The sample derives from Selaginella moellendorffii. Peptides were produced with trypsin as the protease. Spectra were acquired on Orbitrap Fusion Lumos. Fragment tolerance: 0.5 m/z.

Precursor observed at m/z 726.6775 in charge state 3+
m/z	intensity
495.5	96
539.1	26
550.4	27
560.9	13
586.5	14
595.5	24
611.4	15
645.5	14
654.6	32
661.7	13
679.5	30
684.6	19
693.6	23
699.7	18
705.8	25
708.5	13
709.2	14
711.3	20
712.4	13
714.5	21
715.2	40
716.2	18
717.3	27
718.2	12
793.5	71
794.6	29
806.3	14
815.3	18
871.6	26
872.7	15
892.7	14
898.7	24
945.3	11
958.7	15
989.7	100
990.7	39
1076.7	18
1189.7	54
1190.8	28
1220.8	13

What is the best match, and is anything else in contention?
FKDGYM(ox)ISSGSPVNEFIDR - 0.99

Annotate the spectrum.
550.4 (y4), 679.5 (y5), 793.5 (y6), 892.7 (y7), 989.7 (y8), 495.5 (y8++), 1076.7 (y9), 539.1 (y9++), 1220.8 (y11), 654.6 (y12++), 711.3 (y13++), 871.6 (b7), 958.7 (b8), 1189.7 (b11), 595.5 (b11++), 693.6 (b13++), 815.3 (b15++), 945.3 (b17++), 645.5 (y12-H2O++), 586.5 (b11-H2O++), 684.6 (b13-H2O++), 794.6 (y6 M+1), 872.7 (b7 M+1), 990.7 (y8 M+1), 1190.8 (b11 M+1)

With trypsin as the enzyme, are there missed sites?
Yes, 1: after K2.

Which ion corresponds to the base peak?
m/z 989.7 corresponds to y8, i.e. the last 8 residues (PVNEFIDR), charge 1+.